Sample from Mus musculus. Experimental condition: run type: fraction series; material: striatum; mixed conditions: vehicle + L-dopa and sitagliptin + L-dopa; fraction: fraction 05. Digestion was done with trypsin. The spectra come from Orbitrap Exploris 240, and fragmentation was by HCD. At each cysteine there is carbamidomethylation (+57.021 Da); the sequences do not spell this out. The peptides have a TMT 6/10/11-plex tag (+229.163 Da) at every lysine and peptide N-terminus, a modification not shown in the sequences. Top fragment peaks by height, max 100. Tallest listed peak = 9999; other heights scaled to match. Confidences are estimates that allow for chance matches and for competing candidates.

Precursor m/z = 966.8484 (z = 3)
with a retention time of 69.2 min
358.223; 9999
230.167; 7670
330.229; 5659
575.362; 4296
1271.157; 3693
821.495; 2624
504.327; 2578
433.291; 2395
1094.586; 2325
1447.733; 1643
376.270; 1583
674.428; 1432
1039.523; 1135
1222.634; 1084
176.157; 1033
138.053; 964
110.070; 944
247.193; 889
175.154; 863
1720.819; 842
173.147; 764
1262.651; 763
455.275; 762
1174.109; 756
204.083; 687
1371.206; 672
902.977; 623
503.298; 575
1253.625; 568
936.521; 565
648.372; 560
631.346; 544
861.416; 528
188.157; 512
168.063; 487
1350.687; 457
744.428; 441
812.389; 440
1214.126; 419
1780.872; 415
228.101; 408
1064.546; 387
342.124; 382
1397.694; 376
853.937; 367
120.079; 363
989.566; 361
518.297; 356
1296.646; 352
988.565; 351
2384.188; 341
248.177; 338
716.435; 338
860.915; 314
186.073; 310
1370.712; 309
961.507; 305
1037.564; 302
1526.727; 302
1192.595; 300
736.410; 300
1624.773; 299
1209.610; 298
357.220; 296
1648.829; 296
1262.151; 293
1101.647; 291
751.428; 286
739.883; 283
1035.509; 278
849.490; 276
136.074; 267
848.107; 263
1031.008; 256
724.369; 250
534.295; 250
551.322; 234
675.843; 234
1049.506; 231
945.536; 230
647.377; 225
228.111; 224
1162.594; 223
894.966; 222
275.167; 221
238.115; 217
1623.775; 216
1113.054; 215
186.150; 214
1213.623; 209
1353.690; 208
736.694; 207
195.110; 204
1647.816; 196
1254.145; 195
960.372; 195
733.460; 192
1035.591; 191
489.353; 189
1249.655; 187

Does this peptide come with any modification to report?
Affirmative: deamidation on N15.

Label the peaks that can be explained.
ion	m/z
y1	376.27
y2	433.29
y3	504.33
y4	575.36
y5	674.43
y6	821.50
y7	936.52
y8	1037.56
y9	1094.59
y10	1209.61
y11	1296.65
y12	1397.69
y16	1780.87
y21++	1174.11
y22++	1222.63
y23++	1271.16
b1	358.22
b2	455.28
b5	736.41
b6	849.49
b7++	503.30
b12++	751.43
b15++	902.98
b18++	1039.52
b19++	1113.05
b20++	1162.59
y10-NH3	1192.60
y22-H2O++	1213.62
y22-NH3++	1214.13
y23-NH3++	1262.65
b7-NH3	988.57
b8-NH3	1101.65
b8-NH3++	551.32
b18-NH3++	1031.01
b23-NH3++	1253.63
a1	330.23
internal PP	195.11
internal SIR	357.22
internal PPPSIR	648.37
F immonium	120.08
cleaved tag	230.17
b7-NH3 isotope	989.57

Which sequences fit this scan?
QPPPSIRLPSAQTSN(+0.98)GTDFVAAGK [0.99]

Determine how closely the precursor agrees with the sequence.
The theoretical m/z is 966.8624, which gives an error of -14.4 ppm.